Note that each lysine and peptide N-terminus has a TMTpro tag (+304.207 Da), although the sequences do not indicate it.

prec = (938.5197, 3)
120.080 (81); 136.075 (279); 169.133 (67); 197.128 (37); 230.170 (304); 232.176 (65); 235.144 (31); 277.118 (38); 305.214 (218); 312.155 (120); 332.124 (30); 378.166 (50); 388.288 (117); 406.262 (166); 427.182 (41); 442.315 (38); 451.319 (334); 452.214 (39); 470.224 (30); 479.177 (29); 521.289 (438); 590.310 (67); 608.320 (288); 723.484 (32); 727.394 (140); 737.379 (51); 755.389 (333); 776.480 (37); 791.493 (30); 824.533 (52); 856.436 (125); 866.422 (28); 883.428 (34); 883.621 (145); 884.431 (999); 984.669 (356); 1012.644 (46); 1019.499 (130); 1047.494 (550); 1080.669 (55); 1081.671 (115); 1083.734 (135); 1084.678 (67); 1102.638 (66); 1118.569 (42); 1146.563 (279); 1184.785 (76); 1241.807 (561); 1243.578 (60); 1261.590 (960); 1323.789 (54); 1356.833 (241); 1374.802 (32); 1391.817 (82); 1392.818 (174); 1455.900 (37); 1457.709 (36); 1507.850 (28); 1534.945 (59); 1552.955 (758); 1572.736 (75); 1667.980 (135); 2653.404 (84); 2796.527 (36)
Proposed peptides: {"TDSFEYVDPVDGTVTKK": "confident, 99%"}
PTMs: only the fixed ones | Molecular formula: C108[13C]21H204N22[15N]6O40 | Calculated monoisotopic mass: 2812.5316 Da | Precursor error: +2.0 ppm | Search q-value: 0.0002 | Protein match: Phosphoglucomutase-like protein 5 (Pgm5, Q8BZF8) | Organism: Mus musculus | Residues whose order the peaks leave open: none
Interpreted peaks: b5 at 884.431, b8 at 1261.590, y9 at 1552.955, y6 at 1241.807, b6 at 1047.494, b2 at 521.289, y3 at 984.669, y1 at 451.319, b4 at 755.389, b3 at 608.320, immonium Y at 136.075, b7 at 1146.563, y7 at 1356.833, cleaved tag at 305.214, b1 at 406.262, y2 at 883.621, a4 at 727.394, y4 at 1083.734, y10 at 1667.980, a6 at 1019.499, a5 at 856.436, int VDP at 312.155, immonium F at 120.080, y5 at 1184.785, b11 at 1572.736, b3-H2O at 590.310, int PV-CO at 169.133, b8-H2O at 1243.578, y9-H2O at 1534.945, b4-H2O at 737.379, int YVD at 378.166, a7 at 1118.569, int DPVD at 427.182, int FE at 277.118, y2²⁺ at 442.315, y8 at 1455.900, int PV at 197.128, b10 at 1457.709, int PVDGT at 470.224, int DSFE at 479.177, b5-H2O at 866.422

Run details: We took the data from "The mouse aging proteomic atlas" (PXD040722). In terms of species, the sample is from Mus musculus. The sample: strain: C57BL/6J; genotype: wild type; mixed in run: ages 6, 15, 24 and 30 months. Protease for the digest: trypsin. Instrument used: Orbitrap Fusion Lumos.